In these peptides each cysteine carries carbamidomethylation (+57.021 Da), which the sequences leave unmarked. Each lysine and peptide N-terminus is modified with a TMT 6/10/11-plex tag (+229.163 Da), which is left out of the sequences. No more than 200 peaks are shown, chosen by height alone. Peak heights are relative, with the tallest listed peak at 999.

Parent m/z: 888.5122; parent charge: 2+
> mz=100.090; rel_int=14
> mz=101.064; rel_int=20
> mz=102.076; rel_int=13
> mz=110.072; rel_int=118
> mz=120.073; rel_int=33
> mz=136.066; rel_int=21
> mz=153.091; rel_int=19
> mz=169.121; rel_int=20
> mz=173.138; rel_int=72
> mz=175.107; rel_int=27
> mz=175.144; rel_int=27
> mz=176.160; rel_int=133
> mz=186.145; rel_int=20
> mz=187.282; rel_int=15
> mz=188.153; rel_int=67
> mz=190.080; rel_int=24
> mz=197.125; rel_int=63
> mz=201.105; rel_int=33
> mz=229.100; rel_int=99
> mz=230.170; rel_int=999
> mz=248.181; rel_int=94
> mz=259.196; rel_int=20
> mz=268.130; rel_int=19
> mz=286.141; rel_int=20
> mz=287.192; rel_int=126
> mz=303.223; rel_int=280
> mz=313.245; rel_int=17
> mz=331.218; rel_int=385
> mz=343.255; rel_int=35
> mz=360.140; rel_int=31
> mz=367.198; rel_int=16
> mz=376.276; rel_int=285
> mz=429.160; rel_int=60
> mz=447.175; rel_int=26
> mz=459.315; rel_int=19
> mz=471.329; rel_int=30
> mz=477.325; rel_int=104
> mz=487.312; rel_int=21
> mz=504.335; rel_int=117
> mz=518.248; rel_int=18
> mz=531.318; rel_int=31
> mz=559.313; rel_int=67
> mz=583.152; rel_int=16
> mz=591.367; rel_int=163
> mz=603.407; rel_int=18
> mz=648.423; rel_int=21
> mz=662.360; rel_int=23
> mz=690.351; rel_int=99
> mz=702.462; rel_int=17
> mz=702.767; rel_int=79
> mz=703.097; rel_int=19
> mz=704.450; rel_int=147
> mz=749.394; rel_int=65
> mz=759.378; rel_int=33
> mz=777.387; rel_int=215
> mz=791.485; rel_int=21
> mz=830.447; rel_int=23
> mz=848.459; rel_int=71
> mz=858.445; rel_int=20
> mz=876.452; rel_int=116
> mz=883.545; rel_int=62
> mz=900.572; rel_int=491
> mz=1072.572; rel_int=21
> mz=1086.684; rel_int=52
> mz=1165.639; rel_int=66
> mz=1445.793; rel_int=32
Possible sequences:
1) TPMMSVPVLNTK: near certain
Elemental formula: C73[13C]8H140N16[15N]2O21S2 | Share of listed intensity explained: 70% | Bond coverage: 9 of 11 | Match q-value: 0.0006 | From protein: DNA-directed RNA polymerase I subunit RPA1 (POLR1A, O95602) | Location: 1261-1272 | Measured neutral mass: 1775.010 Da | Order not fixed by the main ion series: P2-M3, P7-V8
Peak assignments: 201.105 -> int. PM-CO, 229.100 -> int. PM, 230.170 -> cleaved tag, 303.223 -> a1, 331.218 -> b1, 360.140 -> int. PMM, 376.276 -> y1, 447.175 -> int. PMMS, 459.315 -> y2-H2O, 477.325 -> y2, 531.318 -> a3, 559.313 -> b3, 591.367 -> y3, 662.360 -> a4, 690.351 -> b4, 704.450 -> y4, 749.394 -> a5, 759.378 -> b5-H2O, 777.387 -> b5, 848.459 -> a6, 858.445 -> b6-H2O, 876.452 -> b6, 883.545 -> y6-NH3, 900.572 -> y6, 1072.572 -> b8

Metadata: Sample organism: Homo sapiens. Recorded for this sample: material: secretome (cell culture supernatant). Protease: trypsin. Measured on Q Exactive.